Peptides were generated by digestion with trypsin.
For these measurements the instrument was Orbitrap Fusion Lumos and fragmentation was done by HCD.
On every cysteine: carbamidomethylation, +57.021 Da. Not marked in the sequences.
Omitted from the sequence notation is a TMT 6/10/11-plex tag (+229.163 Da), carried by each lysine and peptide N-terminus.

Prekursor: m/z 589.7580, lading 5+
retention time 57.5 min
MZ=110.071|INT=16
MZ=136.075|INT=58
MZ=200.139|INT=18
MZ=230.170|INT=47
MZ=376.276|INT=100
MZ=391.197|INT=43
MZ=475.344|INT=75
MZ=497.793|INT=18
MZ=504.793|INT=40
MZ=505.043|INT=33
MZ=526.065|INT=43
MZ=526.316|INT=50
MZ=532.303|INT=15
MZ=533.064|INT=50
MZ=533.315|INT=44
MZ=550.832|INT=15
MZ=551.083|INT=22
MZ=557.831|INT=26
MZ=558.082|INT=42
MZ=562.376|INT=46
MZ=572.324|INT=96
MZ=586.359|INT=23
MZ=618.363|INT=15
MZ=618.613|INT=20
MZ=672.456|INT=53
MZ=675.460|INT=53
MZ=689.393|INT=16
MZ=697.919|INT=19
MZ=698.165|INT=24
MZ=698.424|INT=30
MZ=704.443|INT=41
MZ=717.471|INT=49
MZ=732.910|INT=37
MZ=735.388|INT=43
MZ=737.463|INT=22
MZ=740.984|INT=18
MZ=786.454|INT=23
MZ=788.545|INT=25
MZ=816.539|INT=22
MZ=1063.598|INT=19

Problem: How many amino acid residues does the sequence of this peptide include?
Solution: It contains 18 residues.

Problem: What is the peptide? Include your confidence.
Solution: INDYVEKGSHGKIVELVK
Probability: 99%

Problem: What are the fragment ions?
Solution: {"110.071": "imm(H)", "136.075": "imm(Y)", "230.170": "intact tag", "376.276": "y1", "475.344": "y2", "572.324": "b3", "586.359": "prec-NH3^5", "672.456": "y8++", "689.393": "b8++", "704.443": "y13+++", "717.471": "y4", "732.910": "b9++", "735.388": "b4", "737.463": "y14+++", "740.984": "y9++", "786.454": "b15+++", "816.539": "y5"}

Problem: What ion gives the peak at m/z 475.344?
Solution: The identity of the m/z 475.344 peak is y2: the last 2 residues (VK), charge 1+.

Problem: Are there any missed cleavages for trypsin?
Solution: 2, located after K7 and K12.

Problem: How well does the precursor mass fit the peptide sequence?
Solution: Compared with the calculated m/z (589.7587), the error amounts to -1.1 ppm.